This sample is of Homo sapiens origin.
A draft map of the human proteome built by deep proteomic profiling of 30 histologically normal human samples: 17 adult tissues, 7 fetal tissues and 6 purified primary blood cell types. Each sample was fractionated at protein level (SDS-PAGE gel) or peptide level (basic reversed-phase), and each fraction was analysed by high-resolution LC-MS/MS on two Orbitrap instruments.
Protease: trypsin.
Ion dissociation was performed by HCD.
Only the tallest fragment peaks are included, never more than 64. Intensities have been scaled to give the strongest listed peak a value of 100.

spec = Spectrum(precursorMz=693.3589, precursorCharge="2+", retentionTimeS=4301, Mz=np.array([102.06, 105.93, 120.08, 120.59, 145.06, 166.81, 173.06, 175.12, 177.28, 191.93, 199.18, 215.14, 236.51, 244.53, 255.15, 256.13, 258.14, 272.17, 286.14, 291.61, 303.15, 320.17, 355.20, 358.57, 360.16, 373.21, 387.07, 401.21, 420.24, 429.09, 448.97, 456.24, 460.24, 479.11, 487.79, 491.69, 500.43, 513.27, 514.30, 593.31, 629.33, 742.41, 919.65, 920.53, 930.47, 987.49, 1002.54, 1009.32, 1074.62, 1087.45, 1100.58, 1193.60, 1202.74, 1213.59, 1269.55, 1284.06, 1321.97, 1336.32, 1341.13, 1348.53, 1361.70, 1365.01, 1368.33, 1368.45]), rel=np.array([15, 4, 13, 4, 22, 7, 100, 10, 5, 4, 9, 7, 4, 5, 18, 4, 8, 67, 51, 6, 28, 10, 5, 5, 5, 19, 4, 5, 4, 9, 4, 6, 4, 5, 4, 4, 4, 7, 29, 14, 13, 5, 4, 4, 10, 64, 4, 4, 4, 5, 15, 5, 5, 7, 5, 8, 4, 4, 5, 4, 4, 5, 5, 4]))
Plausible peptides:
1. [+43.0058]-EIIGGMLDIEPR - 99%
Elemental formula: C59H100N16O20S | Error: +0.9 ppm | Cleavages seen: 11 of 11 | From protein: CWF19-like protein 2 (CWF19L2, Q2TBE0) | Residues: 848-859 | Precursor neutral mass: 1384.703 Da | Residues the ladder does not order: none
Fragment ions:
- y1, 175.12
- y2, 272.17
- y3, 401.21
- y4, 514.30
- y5, 629.33
- y6, 742.41
- y8, 930.47
- y9, 987.49
- y10, 1100.58
- b1, 173.06
- b2, 286.14
- b4, 456.24
- b5, 513.27
- y2-NH3, 255.15
- b11-H2O, 1193.60
- a1, 145.06
- a2, 258.14
- immonium E, 102.06